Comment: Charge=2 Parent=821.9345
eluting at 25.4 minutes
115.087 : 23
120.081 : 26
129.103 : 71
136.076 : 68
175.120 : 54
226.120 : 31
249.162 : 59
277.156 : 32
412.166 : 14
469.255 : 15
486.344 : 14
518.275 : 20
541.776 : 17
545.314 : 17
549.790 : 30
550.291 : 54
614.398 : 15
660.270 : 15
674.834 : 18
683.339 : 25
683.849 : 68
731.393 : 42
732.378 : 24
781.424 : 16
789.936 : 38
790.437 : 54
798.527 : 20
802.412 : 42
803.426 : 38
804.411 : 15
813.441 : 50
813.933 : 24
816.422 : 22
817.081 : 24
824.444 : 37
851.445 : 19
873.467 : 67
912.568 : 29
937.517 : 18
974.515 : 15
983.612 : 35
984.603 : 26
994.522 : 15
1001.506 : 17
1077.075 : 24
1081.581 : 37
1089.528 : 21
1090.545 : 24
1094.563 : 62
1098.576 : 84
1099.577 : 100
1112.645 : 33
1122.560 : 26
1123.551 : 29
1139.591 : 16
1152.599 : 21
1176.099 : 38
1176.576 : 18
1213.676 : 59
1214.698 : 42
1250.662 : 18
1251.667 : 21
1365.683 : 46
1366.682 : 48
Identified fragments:
| m/z | ion |
|---|---|
| 175.120 | y1 |
| 486.344 | y4 |
| 614.398 | y5 |
| 798.527 | y7 |
| 912.568 | y8 |
| 983.612 | y9 |
| 1112.645 | y10 |
| 1213.676 | y11 |
| 660.270 | b6 |
| 412.166 | b4-H2O |
| 789.936 | parent-CH4SO²⁺ |
| 790.437 | parent-CH4SO²⁺ 13C |
Candidate sequences:
1) M[+15.9949]N[-17.0265]GKTEANALQVIVR, 0.40
Measured neutral mass: 1641.854 Da

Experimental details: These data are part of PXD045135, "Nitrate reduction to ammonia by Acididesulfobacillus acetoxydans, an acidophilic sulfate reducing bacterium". This one is from Acididesulfobacillus acetoxydans. Sample conditions: strain: DSM 29876; material: cells; medium: anoxic basal medium with glycerol and yeast extract; time: mid-exponential phase; treatment: nitrate as electron acceptor (20 mM nitrate). enzyme=trypsin. Setup: Orbitrap Exploris 480, HCD.